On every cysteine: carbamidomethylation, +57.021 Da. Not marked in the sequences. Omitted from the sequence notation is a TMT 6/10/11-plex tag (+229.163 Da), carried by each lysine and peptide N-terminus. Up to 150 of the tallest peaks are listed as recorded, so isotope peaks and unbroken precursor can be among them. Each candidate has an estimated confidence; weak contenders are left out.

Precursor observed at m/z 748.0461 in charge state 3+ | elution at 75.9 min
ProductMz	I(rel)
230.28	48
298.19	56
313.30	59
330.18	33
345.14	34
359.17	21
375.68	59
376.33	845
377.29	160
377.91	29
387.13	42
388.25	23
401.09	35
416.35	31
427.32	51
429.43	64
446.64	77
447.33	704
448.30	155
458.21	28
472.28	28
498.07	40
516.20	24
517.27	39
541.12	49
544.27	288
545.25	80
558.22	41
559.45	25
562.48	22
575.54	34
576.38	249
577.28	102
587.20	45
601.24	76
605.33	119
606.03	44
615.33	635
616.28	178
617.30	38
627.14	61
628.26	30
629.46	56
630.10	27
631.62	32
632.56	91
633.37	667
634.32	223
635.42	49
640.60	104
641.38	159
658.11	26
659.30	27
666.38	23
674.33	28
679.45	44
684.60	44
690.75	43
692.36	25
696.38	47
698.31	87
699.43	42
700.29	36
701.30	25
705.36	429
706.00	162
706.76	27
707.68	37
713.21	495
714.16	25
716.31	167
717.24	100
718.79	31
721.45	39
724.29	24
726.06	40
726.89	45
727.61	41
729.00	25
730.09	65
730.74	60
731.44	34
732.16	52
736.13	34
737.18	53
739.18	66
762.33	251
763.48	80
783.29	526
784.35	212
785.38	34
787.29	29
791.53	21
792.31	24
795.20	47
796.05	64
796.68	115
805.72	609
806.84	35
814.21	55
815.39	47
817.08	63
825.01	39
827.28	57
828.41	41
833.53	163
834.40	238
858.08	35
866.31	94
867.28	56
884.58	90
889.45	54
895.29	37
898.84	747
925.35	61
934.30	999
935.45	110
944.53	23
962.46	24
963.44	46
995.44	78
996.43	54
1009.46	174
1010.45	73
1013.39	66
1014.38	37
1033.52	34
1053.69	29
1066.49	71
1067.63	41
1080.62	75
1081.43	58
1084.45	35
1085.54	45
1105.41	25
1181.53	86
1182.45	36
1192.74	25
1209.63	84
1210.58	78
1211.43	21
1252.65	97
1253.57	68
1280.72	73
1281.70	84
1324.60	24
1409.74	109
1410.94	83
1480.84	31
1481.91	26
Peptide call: DAQAPAPEAEAEAEGEAK (prob. 99%)
Calculated monoisotopic mass: 2241.1167 Da; Precursor error: -0.1 ppm; Bond coverage: 14 of 17; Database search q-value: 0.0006; Source protein: Nucleolar GTP-binding protein 2 (PAPYR_4925, A0ABQ8UL22); Organism: Paratrimastix pyriformis; Observed mass: 2241.116 Da
Peaks accounted for: 345.14 = b1, 376.33 = y1, 377.29 = y1 iso1, 447.33 = y2, 448.30 = y2 iso1, 544.27 = b3, 545.25 = b3 iso1, 576.38 = y3, 577.28 = y3 iso1, 605.33 = b10++, 615.33 = b4, 616.28 = b4 iso1, 633.37 = y4, 634.32 = y4 iso1, 705.36 = b12++, 762.33 = y5, 763.48 = y5 iso1, 783.29 = b6, 784.35 = b6 iso1, 805.72 = b14++, 833.53 = y6, 898.84 = b16++, 934.30 = b17++, 944.53 = y7-H2O, 962.46 = y7, 1009.46 = b8, 1010.45 = b8 iso1, 1033.52 = y8, 1080.62 = b9, 1081.43 = b9 iso1, 1209.63 = b10, 1210.58 = b10 iso1, 1280.72 = b11, 1409.74 = b12

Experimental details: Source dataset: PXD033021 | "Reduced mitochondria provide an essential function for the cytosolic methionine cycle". The sample was sourced from Paratrimastix pyriformis. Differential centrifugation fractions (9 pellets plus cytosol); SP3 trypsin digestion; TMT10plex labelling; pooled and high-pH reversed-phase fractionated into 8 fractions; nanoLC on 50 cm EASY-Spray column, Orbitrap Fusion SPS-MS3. The sample: material: cells; tmt channels: differential centrifugation subcellular fractions (LOPIT). The protein sample was treated with trypsin for digestion. The instrument in this experiment was Orbitrap Fusion; ions were fragmented by CID. Fragments were measured at unit resolution, so match them within 0.5 m/z.